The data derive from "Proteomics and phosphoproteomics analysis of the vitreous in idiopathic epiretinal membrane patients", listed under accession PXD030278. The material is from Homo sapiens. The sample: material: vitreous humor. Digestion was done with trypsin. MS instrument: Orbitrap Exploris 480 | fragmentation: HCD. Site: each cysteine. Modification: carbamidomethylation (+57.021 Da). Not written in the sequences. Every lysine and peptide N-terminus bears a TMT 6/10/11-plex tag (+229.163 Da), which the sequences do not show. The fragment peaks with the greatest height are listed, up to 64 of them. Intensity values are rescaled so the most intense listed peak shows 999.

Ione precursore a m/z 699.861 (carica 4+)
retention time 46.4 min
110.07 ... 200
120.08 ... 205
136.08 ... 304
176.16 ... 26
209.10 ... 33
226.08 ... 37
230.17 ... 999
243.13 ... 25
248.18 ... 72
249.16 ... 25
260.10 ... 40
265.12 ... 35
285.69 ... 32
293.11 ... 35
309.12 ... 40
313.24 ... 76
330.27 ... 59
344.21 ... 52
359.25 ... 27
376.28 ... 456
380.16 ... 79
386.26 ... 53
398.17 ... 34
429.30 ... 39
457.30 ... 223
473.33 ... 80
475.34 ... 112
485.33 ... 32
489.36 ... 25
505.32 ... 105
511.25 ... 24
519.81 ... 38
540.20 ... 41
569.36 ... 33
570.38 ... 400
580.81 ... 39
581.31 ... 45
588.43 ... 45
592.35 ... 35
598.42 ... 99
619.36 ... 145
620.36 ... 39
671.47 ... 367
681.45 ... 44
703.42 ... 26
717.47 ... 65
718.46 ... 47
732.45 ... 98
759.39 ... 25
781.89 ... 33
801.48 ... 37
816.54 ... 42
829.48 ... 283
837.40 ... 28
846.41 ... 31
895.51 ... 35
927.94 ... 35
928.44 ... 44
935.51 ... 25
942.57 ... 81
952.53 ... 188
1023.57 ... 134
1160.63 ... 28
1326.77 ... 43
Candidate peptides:
  NILMQLYEAN(deam)SEHAGYLNEK: probable
Chemical formula: C118[13C]8H196N28[15N]2O39S
Calculated mass: 2795.4206 Da
Matched intensity: 68%
Fragment matches: 110.07 -> immonium H, 136.08 -> immonium Y, 209.10 -> int(HA), 230.17 -> intact tag, 260.10 -> int(MQ), 265.12 -> int(YE-28), 293.11 -> int(YE), 344.21 -> b1, 359.25 -> y1-17, 376.28 -> y1, 429.30 -> a2, 457.30 -> b2, 505.32 -> y2, 570.38 -> b3, 580.81 -> y8^2+, 581.31 -> y8^2+ isotope, 619.36 -> y3, 732.45 -> y4, 781.89 -> y12^2+, 801.48 -> a5, 829.48 -> b5, 837.40 -> y13-18^2+, 846.41 -> y13^2+, 895.51 -> y5, 927.94 -> y14^2+, 928.44 -> y14^2+ isotope, 935.51 -> y6-17, 942.57 -> b6, 952.53 -> y6, 1023.57 -> y7, 1160.63 -> y8